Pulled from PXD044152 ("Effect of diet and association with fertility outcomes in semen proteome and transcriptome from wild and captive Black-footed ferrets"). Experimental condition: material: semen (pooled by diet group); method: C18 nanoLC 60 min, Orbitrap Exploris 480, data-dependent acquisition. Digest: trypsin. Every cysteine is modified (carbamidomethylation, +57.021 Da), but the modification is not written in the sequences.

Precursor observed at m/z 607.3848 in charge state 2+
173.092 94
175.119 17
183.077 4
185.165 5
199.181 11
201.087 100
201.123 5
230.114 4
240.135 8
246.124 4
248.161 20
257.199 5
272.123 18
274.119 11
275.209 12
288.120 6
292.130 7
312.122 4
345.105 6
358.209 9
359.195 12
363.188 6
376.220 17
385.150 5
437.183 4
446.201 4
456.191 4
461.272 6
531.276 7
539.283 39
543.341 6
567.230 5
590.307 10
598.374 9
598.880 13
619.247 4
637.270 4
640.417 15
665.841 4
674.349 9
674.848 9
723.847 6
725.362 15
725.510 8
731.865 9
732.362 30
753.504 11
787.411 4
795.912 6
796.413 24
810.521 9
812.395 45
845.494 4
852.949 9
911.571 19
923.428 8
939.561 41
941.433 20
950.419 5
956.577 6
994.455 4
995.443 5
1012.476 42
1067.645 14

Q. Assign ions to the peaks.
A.
275.21  y2+
461.27  y4+
845.49  y8+
640.42  b6+
753.50  b7+
810.52  b8+
939.56  b9+
1067.65  b10+
257.20  y2-H2O+
911.57  a9+
598.37  prec-H2O++
598.88  prec-NH3++

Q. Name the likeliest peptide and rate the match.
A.
1. RLVSALLGEKK 99%
Probably co-isolated: AEAESWYQTK, 2+, precursor 606.78. Ions: b2+ 201.09, y2+ 248.16, b3+ 272.12, y3+ 376.22, y4+ 539.28, y5+ 725.36, y6+ 812.40, y7+ 941.43, y8+ 1012.48